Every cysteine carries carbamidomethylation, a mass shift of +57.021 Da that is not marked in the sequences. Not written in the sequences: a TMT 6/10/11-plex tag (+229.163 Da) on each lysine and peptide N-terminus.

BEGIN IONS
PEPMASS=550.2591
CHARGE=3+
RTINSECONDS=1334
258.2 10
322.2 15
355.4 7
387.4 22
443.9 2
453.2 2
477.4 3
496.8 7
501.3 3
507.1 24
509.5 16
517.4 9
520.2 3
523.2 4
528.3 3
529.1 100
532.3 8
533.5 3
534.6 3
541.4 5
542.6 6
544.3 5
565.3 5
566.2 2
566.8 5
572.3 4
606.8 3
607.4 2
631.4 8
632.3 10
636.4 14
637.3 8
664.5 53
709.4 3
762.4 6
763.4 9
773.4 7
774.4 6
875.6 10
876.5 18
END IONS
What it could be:
  TAN(deam)DMIHAENM(ox)R (confidence 0.80)
  TANDMIHAEN(deam)M(ox)R (confidence 0.15)
Positional isomers that this scan does not fully resolve.
Taxon: Homo sapiens
Measured neutral mass: 1647.755 Da
Assignments (top candidate):
ion	m/z
y2	322.2
y6^2	387.4
y7^2	443.9
b7^2	507.1
y8^2	509.5
b3	517.4
y4	565.3
y4+i	566.2
y9^2	566.8
b9^2	607.4
b4	632.3
y5	636.4
b10^2	664.5
b5	763.4
y6	773.4
b6	876.5

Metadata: Source organism: Homo sapiens. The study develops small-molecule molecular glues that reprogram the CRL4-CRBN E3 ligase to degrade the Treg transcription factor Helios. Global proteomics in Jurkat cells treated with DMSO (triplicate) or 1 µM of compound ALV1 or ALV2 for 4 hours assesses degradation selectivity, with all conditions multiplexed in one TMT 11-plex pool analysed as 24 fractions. Experimental condition: run type: fraction series; strain: Jurkat; material: cells; health: T-cell acute lymphoblastic leukemia cell line; time: 4 hours; tmt channels: vehicle (DMSO) x3, ALV1 1 µM, ALV2 1 µM; fraction: 18. Enzymatic digestion was performed using trypsin. Instrument used: Orbitrap Fusion Lumos. Fragmentation used: CID. Expect fragment mass errors of up to 0.5 m/z.